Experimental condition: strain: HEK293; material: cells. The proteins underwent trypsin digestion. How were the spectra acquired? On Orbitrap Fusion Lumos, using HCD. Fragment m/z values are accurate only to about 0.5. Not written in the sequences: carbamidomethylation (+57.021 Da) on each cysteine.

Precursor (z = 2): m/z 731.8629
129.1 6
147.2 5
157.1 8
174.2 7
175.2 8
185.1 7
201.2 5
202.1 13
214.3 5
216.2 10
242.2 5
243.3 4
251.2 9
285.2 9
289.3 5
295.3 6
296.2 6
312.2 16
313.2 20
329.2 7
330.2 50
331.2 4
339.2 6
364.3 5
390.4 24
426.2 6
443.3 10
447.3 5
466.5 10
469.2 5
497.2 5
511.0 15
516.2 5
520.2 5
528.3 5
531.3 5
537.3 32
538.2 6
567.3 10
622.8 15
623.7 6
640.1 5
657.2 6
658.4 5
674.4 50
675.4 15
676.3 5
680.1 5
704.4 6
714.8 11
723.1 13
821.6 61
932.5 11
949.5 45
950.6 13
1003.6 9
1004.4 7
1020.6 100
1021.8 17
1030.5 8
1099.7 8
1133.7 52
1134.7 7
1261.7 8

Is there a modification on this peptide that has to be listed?
None to report.

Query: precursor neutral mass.
1461.711 Da, from (m/z − 1.00728) × 2.

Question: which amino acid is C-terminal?
Arginine [R].

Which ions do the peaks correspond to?
y8 1020.6, y6 821.6, y9 1133.7, y5 674.4, b3 330.2, y7 949.5, y4 537.3, y3 390.4, b3-NH3 313.2, y8 13C 1021.8, b3-H2O 312.2, y5 13C 675.4, y8^2 511.0, b2 202.1, parent-H2O^2 723.1, y7 13C 950.6, y7-NH3 932.5, b4 443.3, y7-H2O^2 466.5, y9^2 567.3, y8-NH3 1003.6, y1-H2O 157.1, y10 1261.7, y1 175.2, y9 13C 1134.7, y8-NH3 13C 1004.4, a2 174.2, b2-NH3 185.1, b4-NH3 426.2, y4 13C 538.2, y2 289.3, b5-NH3 497.2, y4-NH3 520.2

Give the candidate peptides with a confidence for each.
NSQLAQFHFTNR (confidence 99%)

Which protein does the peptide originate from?
Prostate tumor-overexpressed gene 1 protein (PTOV1, Q86YD1, Homo sapiens), residues 159 to 170.